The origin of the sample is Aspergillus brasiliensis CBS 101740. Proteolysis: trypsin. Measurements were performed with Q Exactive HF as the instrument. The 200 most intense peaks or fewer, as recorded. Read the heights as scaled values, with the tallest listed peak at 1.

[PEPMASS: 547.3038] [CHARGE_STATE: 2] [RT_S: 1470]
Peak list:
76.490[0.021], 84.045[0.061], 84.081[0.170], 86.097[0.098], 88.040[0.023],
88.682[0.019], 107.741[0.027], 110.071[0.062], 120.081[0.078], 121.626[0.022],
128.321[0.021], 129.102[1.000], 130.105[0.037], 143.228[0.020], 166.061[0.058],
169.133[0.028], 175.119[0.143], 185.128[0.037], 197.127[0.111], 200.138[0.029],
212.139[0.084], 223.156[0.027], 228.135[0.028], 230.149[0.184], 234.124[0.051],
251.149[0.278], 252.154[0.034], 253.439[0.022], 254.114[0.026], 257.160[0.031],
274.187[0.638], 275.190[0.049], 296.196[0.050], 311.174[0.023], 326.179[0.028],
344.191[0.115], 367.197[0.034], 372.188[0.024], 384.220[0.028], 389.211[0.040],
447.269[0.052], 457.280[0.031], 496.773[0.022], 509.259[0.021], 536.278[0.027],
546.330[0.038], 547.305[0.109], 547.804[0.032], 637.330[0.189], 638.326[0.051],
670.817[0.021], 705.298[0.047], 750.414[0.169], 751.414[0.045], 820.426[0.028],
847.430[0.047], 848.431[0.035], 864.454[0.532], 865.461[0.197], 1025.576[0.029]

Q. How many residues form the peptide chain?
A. The peptide has 9 residues.

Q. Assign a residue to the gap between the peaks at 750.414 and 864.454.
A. Peak-to-peak difference 114.040; matches asparagine (N), residue mass 114.043.

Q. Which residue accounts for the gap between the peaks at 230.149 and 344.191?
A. That is a gap of 114.042, so it matches asparagine (N) (residue mass 114.043).

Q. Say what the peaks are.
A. 84.081 immonium K-NH3; 86.097 immonium L/I; 88.040 immonium D; 120.081 immonium F; 175.119 y1; 200.138 internal-NL-CO; 212.139 b2-H2O; 228.135 internal-NL; 230.149 b2; 257.160 y2-NH3; 274.187 y2; 275.190 y2 isotope; 326.179 b3-H2O; 344.191 b3; 367.197 y6-NH3++; 372.188 y3-NH3; 389.211 y3; 457.280 b4; 496.773 y8++; 536.278 y4; 547.305 p++; 547.804 p++ isotope; 637.330 y5; 750.414 y6; 751.414 y6 isotope; 820.426 b7; 847.430 y7-NH3; 848.431 y7-NH3 isotope; 864.454 y7; 865.461 y7 isotope

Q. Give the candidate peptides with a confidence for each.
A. TKNLTFDVR
Certainty: 99%

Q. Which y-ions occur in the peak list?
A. y1, y2, y3, y4, y5, y6, y7 and y8.

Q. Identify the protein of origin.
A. Zn(2)-C6 fungal-type domain-containing protein (ASPBRDRAFT_57409, A0A1L9UB47), residues 2 to 10.